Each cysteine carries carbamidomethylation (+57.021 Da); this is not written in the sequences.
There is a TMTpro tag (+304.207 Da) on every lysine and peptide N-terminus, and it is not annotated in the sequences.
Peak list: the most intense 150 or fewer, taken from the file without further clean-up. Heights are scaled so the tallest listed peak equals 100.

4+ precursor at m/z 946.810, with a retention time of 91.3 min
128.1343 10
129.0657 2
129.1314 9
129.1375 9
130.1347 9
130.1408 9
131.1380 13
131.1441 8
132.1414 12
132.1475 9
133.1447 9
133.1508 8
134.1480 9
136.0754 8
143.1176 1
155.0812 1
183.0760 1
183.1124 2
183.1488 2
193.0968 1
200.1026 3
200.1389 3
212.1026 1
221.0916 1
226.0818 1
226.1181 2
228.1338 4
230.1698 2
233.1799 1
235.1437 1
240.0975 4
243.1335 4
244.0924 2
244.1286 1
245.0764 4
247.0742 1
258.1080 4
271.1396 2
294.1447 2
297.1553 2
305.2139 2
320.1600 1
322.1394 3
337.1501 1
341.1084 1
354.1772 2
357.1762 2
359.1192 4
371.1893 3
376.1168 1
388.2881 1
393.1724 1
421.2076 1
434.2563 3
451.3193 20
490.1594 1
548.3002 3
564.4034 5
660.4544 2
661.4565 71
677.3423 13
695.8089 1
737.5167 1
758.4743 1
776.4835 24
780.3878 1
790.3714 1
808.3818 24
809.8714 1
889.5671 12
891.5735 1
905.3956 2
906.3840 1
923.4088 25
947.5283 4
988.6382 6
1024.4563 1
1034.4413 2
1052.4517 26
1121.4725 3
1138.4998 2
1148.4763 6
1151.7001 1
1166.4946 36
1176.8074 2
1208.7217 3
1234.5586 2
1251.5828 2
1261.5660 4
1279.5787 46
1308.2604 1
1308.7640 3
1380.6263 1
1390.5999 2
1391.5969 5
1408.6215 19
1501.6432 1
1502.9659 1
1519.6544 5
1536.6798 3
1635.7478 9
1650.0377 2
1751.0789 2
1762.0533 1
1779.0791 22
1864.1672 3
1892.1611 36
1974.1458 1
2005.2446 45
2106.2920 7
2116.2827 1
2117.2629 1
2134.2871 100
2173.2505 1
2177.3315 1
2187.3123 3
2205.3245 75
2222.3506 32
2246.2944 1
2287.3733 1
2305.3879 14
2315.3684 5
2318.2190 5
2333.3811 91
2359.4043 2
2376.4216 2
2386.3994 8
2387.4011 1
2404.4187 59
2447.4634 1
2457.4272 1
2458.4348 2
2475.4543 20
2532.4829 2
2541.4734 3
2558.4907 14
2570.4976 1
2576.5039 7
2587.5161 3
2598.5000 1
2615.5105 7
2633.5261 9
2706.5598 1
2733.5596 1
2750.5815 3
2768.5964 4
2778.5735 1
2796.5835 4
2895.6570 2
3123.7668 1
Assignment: KGIIRPGTAFELLEAQAATGYVIDPIK (confidence 99%)
Intensity explained: 69% | Backbone bonds with an ion: 20 of 26 | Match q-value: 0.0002 | Protein match: Plectin (Plec, P30427) | Precursor neutral mass: 3783.211 Da
Ions assigned:
- 2134.2871: b14+
- 2333.3811: b16+
- 2205.3245: b15+
- 661.4565: y3+
- 2404.4187: b17+
- 2005.2446: b13+
- 1892.1611: b12+
- 776.4835: y4+
- 1779.0791: b11+
- 2475.4543: b18+
- 451.3193: y1+
- 2305.3879: a16+
- 2558.4907: b19-H2O+
- 131.1380: reporter
- 132.1414: reporter
- 889.5671: y5+
- 128.1343: reporter
- 2633.5261: b20+
- 129.1314: reporter
- 129.1375: reporter
- 130.1347: reporter
- 132.1475: reporter
- 133.1447: reporter
- 130.1408: reporter
- 134.1480: reporter
- 133.1508: reporter
- 136.0754: imm. Y
- 131.1441: reporter
- 2386.3994: b17-H2O+
- 2106.2920: a14+
- 2615.5105: b20-H2O+
- 2576.5039: b19+
- 988.6382: y6+
- 564.4034: y2+
- 2315.3684: b16-H2O+
- 2768.5964: a21+
- 243.1335: internal EL
- 2796.5835: b21+
- 1208.7217: y8+
- 200.1026: internal AQ
- 2187.3123: b15-H2O+
- 1308.7640: b20-NH3++
- 322.1394: internal TGY
- 1864.1672: a12+
- 2458.4348: b18-NH3+
- 2376.4216: a17+
- 1650.0377: b10+
- 271.1396: internal AQA
- 305.2139: tag ion
- 1176.8074: b5+
- 226.1181: internal AAT-H2O
- 1751.0789: a11+
- 2895.6570: b22+
- 737.5167: b1+
- 320.1600: internal TAF
- 1502.9659: b9+
- 2778.5735: b21-H2O+
- 193.0968: internal GY-CO
- 3123.7668: b24+
- 1308.2604: b20-H2O++
- 2387.4011: b17-H2O+ isotope
- 758.4743: y4-H2O+
- 2447.4634: a18+
- 2457.4272: b18-H2O+
- 421.2076: internal TGYV
- 244.1286: internal AAT
- 1762.0533: b11-NH3+
- 155.0812: internal PG
- 1151.7001: y7+
- 2177.3315: a15+
- 221.0916: internal GY
- 2116.2827: b14-H2O+

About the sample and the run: The specimen is from Rattus norvegicus. Sample conditions: material: hippocampus; time: aged (70 weeks old at start); tmt mix: ethanol gavage and water gavage rats; fraction: 16. Enzyme used for proteolysis: trypsin. Spectra were acquired on Q Exactive HF.